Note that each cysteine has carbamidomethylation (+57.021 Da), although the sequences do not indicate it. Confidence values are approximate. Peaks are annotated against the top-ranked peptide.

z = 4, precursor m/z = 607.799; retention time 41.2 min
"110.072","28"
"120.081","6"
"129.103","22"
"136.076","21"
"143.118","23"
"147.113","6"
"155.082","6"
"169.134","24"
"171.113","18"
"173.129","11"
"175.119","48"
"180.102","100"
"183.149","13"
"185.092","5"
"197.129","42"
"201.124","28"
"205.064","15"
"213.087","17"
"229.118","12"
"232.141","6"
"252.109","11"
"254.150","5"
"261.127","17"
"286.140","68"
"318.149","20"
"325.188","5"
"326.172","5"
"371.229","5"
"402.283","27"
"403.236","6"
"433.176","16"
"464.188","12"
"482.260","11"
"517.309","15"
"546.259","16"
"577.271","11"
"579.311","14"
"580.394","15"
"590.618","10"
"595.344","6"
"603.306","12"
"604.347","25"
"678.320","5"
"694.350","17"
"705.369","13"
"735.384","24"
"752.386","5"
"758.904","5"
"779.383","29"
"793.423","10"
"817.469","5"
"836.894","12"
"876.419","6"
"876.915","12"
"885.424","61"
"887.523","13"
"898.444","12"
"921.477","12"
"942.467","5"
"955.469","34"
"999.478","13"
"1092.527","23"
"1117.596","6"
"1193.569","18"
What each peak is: 286.14 internal GLD | 885.42 y16++ | 175.12 y1 | 197.13 b2-CH4SO | 955.47 y8 | 779.38 y14++ | 110.07 imm H | 201.12 internal LD-CO | 402.28 y3 | 604.35 y5 | 735.38 y6 | 1092.53 y9 | 143.12 internal GL-CO | 136.08 imm Y | 318.15 b3 | 171.11 internal GL | 1193.57 y10 | 261.13 b2 | 213.09 internal PD | 546.26 b5 | 433.18 internal M(+15.99)GLD | 205.06 internal M(+15.99)G | 517.31 y4 | 999.48 y18++ | 464.19 internal PDGGH | 836.89 y15++ | 876.92 y16-NH3++ | 229.12 internal LD | 898.44 y7 | 577.27 internal PDGGHL | 252.11 internal GGH | 482.26 b5-CH4SO | 590.62 y16+++ | 595.34 b6-CH4SO | 876.42 y16-H2O++ | 254.15 b3-CH4SO | 326.17 internal DLP | 185.09 internal PD-CO
Candidates, best first:
1. IM(+15.99)GLDLPDGGHLTHGYMSDVKR (confidence 99%)
Chemical formula: C104H166N30O33S2; Monoisotopic mass: 2427.1675 Da; Bond coverage: 16 of 21; Organism: Homo sapiens

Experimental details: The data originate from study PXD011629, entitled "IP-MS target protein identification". Sample details: material: SDS-PAGE gel band of immunoprecipitate; treatment: immunoprecipitation with monoclonal antibody; extract: antibody pull-down, in-gel digest. The protease here was trypsin. Acquired with HCD fragmentation.